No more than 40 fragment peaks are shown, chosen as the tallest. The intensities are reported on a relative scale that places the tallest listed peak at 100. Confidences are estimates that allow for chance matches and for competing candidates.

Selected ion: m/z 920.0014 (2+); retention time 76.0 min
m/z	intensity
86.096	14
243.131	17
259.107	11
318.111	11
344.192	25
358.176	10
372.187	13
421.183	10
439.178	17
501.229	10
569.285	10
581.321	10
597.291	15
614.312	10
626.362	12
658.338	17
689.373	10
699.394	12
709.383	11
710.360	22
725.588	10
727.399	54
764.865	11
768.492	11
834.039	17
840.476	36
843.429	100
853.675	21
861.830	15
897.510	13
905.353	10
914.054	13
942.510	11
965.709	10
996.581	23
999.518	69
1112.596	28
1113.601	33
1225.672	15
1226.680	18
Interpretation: GSNIELILGVPNSELQR
Probability: 99%
Mods: none | Molecular formula: C79H135N23O27 | Precursor mass error: -0.8 ppm | Bond coverage: 8 of 16 | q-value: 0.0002 | Observed mass: 1837.988 Da | Order not fixed by the main ion series: G1-N3, P11-R17
Ion assignments: 843.429 -> y7, 942.510 -> y8, 999.518 -> y9, 1112.596 -> y10, 1225.672 -> y11, 259.107 -> b3, 372.187 -> b4, 501.229 -> b5, 614.312 -> b6, 727.399 -> b7, 840.476 -> b8, 897.510 -> b9, 996.581 -> b10, 597.291 -> b6-NH3, 709.383 -> b7-H2O, 710.360 -> b7-NH3, 344.192 -> a4, 86.096 -> L/I immonium, 1113.601 -> y10+i, 1226.680 -> y11+i

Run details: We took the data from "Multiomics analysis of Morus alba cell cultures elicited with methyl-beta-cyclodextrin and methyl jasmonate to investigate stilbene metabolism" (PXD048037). The specimen is from Morus alba. For digestion, trypsin was used. Acquisition: CID on 6550 iFunnel Q-TOF LC/MS.